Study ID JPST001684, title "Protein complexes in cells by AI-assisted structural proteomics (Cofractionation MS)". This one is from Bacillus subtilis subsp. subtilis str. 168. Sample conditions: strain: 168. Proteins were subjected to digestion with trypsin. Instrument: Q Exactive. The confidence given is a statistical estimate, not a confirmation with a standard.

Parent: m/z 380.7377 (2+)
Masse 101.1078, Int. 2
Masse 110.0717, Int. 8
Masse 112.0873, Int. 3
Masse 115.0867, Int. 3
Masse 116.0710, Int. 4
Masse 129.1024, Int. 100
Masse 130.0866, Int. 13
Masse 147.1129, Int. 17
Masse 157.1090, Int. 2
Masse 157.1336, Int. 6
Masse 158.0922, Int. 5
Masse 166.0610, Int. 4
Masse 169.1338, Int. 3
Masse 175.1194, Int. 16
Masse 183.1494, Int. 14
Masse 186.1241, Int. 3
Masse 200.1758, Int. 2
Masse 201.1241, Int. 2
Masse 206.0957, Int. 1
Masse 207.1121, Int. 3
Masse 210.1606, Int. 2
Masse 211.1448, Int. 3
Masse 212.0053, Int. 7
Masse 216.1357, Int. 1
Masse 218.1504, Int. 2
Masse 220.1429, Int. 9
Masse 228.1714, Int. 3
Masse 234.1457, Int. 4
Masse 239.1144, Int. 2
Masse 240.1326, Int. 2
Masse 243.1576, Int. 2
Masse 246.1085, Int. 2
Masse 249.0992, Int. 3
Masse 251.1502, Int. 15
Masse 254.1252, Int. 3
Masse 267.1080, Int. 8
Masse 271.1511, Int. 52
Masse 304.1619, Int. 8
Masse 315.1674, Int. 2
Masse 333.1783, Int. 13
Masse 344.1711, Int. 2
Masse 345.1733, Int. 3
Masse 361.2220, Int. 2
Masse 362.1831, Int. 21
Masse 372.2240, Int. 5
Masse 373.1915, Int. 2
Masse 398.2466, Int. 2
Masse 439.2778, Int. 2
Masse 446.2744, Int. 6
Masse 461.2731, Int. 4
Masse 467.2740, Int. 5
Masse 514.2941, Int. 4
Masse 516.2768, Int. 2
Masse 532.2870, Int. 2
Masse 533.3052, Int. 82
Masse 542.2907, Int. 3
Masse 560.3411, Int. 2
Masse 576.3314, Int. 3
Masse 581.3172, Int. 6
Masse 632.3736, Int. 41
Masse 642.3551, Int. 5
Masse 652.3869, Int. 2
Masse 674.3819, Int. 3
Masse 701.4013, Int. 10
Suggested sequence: KVSGTLR
ID confidence: 0.99
Lower-ranked matches: none found
Formula: C32H61N11O10
Error: +0.7 ppm
Intensity explained: 31%
Annotation:
101.1078: a1
112.0873: Imm-R-NH3
157.1090: y1-H2O
158.0922: y1-NH3
175.1194: y1
200.1758: a2
210.1606: b2-H2O
211.1448: b2-NH3
228.1714: b2
246.1085: internal-SGT
372.2240: b4
446.2744: y4
516.2768: y5-NH3
533.3052: y5
632.3736: y6